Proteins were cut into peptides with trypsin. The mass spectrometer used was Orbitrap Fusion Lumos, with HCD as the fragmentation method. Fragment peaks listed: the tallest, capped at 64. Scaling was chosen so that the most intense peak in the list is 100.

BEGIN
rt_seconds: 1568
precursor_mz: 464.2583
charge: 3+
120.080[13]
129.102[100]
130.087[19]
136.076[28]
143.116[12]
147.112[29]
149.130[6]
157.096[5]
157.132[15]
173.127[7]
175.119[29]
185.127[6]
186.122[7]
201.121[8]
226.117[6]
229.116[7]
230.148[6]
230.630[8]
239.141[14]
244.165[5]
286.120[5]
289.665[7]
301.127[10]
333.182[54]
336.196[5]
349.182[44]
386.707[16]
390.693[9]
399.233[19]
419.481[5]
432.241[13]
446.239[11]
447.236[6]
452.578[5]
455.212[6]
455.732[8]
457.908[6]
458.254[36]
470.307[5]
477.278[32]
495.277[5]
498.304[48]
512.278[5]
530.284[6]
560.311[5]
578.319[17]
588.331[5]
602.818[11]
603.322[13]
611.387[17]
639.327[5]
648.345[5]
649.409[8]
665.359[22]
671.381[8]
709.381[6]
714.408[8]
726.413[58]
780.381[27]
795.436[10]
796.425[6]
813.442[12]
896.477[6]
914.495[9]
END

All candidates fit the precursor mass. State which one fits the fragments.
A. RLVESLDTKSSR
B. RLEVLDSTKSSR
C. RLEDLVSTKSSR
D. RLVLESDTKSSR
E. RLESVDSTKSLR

B, peptide RLEVLDSTKSSR. Series b and y, matched ions: 10 for A, 17 for B, 12 for C, 12 for D and 2 for E.

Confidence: 99%
Assignments: y1 175.12; int EV-CO 201.12; int EV 229.12; int TK 230.15; y4-NH3^2 230.63; y4^2 239.14; y5^2 289.67; y6^2 333.18; y3 349.18; y7^2 390.69; b3 399.23; y8^2 447.24; p-H2O^3 458.25; a4 470.31; y4 477.28; b4 498.30; y5-H2O 560.31; y5 578.32; b5 611.39; y6 665.36; b6-NH3 709.38; b6 726.41; y7 780.38; b7-H2O 795.44; b7-NH3 796.43; b7 813.44; b8-H2O 896.48; b8 914.50